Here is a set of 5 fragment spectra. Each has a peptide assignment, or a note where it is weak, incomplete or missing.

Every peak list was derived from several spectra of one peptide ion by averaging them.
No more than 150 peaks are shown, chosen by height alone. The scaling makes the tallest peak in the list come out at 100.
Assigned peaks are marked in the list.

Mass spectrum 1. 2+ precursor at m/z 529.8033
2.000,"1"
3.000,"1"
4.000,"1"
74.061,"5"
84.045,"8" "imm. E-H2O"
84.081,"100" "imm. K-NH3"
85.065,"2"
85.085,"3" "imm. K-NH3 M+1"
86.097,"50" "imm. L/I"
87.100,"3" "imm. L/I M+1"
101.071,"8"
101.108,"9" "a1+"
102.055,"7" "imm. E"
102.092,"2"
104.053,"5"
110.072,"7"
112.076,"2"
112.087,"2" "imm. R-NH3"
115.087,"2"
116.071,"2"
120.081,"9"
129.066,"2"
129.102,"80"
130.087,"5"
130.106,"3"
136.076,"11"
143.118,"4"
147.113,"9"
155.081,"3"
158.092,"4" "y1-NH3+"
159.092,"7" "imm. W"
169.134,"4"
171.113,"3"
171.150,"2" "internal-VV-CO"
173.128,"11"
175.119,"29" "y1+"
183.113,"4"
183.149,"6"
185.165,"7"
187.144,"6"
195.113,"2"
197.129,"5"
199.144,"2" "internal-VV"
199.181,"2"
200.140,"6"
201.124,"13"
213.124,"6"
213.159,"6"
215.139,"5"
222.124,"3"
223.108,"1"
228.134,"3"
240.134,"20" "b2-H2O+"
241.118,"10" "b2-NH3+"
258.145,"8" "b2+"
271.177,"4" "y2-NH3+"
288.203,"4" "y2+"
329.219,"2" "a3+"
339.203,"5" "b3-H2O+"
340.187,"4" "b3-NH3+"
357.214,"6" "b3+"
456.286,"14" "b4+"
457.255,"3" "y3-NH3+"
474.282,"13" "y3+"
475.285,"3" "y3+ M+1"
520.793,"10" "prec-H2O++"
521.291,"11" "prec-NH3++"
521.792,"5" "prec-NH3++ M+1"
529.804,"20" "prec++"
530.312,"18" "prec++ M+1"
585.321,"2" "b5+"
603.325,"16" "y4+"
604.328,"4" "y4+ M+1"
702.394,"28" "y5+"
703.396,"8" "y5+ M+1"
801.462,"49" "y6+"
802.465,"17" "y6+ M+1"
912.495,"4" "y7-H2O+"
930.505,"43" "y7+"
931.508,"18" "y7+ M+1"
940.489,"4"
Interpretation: KEVVEWLR
Posterior probability: 99%
Bonds covered: 7 of 7 | Protein: 2-amino-3-ketobutyrate coenzyme A ligase (kbl, P0AB77) | Protein positions: 258-265 | Order not shown by the fragments: none

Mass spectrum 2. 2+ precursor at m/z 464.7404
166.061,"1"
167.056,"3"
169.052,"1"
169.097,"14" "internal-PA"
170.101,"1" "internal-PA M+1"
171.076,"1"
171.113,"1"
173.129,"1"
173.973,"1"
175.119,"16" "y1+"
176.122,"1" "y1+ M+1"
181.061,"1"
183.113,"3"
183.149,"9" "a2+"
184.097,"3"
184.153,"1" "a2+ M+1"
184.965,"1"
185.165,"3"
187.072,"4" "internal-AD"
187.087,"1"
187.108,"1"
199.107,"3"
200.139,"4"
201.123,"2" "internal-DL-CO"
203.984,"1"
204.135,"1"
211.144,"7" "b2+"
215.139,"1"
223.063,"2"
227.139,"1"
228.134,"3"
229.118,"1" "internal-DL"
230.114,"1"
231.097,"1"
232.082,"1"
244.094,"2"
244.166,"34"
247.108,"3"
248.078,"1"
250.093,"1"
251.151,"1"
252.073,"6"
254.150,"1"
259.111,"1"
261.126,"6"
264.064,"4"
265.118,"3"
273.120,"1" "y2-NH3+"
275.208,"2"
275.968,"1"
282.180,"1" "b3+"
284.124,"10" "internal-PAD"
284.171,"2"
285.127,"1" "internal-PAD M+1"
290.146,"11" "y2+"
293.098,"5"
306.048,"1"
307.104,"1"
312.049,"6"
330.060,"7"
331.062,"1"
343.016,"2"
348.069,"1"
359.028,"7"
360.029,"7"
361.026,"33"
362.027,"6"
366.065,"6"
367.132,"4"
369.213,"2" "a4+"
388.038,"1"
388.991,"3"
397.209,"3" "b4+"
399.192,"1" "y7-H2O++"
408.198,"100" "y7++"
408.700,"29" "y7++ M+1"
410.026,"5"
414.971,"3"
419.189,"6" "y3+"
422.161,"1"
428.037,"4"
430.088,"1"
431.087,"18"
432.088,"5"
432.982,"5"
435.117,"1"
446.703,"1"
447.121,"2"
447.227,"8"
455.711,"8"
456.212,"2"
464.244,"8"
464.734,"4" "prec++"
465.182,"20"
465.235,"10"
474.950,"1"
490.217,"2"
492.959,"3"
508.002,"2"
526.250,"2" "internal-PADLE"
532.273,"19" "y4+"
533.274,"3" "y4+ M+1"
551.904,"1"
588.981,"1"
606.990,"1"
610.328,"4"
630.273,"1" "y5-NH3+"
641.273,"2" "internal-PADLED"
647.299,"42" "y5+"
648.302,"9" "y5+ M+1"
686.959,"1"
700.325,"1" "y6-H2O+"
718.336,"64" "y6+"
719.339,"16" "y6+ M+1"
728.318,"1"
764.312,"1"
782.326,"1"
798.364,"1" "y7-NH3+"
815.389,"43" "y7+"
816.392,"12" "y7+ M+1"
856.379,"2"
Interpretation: IPADLEDR
Posterior probability: 99%
Bonds covered: 7 of 7 | Protein: Malate synthase A (aceB, P08997) | Protein positions: 83-90 | Order not shown by the fragments: none

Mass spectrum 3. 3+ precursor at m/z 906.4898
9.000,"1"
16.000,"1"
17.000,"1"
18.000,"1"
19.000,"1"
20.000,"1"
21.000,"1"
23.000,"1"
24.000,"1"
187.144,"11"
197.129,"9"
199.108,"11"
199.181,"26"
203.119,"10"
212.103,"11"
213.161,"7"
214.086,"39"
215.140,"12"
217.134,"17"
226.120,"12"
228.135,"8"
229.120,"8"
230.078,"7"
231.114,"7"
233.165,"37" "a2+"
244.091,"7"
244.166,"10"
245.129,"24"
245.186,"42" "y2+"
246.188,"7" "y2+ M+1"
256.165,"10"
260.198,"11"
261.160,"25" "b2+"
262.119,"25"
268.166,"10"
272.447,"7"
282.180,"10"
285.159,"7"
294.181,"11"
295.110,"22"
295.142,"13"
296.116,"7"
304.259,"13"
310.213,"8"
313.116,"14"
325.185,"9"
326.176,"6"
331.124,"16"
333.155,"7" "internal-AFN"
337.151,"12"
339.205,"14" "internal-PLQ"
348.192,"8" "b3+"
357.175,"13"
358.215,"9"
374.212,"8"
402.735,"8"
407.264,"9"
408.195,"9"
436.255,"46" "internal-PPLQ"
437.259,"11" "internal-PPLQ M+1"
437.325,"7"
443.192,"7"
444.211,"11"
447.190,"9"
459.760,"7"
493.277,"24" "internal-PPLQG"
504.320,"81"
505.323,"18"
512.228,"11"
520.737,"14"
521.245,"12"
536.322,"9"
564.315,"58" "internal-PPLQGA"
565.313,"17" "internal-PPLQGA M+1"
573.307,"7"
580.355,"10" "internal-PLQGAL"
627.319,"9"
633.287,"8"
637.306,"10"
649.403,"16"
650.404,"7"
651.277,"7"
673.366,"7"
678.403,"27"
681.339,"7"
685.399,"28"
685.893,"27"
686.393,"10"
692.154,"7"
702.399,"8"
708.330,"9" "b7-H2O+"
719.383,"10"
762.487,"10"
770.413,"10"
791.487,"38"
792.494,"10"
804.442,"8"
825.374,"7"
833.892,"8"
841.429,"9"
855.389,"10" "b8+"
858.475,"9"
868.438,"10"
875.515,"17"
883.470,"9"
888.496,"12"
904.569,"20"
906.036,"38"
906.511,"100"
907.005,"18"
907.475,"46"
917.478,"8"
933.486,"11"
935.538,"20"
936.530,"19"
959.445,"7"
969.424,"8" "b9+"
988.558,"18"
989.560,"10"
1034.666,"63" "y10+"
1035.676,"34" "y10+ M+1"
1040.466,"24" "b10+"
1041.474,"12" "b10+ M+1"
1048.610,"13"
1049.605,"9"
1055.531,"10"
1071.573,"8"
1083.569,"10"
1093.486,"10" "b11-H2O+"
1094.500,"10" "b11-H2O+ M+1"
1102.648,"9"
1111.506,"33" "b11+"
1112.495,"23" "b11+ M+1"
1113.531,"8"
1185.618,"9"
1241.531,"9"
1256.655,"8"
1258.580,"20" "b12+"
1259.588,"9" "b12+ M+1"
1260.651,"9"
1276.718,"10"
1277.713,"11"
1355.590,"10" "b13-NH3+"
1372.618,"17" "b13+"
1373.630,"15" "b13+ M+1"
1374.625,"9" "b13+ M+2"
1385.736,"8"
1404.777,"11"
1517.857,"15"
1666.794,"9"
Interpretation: IFSGSYAENAAFNPTLPPLQGALILL
Posterior probability: 90%
Bonds covered: 10 of 25 | Protein: Cytidine deaminase (cdd, P0ABF6) | Protein positions: 222-247 | Order not shown by the fragments: I1-F2, G4-E8, P14-L16, P17-I24

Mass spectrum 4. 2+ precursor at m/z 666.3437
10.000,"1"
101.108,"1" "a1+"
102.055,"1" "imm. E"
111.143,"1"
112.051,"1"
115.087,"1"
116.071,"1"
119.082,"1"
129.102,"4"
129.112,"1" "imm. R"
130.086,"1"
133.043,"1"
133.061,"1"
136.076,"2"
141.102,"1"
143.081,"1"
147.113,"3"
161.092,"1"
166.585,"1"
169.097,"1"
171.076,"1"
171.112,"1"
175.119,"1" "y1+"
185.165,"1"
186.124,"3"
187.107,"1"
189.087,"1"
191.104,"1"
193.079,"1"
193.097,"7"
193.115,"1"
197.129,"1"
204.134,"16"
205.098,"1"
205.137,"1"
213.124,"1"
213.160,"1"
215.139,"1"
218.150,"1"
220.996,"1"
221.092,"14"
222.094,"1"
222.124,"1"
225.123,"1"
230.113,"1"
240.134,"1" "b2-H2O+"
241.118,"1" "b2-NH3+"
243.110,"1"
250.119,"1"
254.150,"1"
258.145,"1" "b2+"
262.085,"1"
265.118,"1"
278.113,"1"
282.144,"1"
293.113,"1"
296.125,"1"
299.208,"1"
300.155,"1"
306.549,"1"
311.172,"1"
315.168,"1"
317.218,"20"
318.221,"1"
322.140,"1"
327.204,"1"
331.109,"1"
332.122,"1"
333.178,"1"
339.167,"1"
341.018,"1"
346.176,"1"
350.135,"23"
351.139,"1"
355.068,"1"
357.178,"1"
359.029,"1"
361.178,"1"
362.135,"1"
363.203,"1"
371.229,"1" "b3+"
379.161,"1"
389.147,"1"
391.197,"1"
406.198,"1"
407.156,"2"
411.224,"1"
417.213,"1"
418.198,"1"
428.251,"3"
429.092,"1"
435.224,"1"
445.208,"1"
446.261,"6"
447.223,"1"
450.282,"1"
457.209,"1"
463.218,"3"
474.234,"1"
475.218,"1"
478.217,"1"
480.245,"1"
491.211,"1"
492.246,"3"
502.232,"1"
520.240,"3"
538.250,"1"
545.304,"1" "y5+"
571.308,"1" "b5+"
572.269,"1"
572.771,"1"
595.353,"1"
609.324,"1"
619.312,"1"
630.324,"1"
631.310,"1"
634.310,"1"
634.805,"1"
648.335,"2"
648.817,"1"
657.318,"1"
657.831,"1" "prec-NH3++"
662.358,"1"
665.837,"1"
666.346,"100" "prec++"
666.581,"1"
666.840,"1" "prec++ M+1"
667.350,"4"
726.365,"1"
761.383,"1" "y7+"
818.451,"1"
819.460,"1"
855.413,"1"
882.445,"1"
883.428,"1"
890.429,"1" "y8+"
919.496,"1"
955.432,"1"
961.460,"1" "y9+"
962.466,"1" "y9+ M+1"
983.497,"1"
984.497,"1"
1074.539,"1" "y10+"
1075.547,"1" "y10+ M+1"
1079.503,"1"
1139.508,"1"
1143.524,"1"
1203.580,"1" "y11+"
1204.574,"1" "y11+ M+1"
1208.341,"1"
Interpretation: KELAESEGAIER
Posterior probability: 90%
Bonds covered: 7 of 11 | Protein: Transaldolase B (talB, P0A870) | Protein positions: 250-261 | Order not shown by the fragments: S6-E7, G8-E11

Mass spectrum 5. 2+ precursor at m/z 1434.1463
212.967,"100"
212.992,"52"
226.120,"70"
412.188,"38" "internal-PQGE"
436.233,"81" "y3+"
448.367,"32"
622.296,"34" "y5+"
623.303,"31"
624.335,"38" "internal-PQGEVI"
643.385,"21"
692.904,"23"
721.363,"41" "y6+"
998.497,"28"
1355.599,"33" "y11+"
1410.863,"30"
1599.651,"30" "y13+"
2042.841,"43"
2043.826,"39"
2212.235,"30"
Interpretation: ISPQGEVIN(+0.98)DTLEDDQDFEVADFNR
Posterior probability: 60%
Other candidates: something else (40%)

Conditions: Source organism: Escherichia coli. Peptides were fragmented with HCD.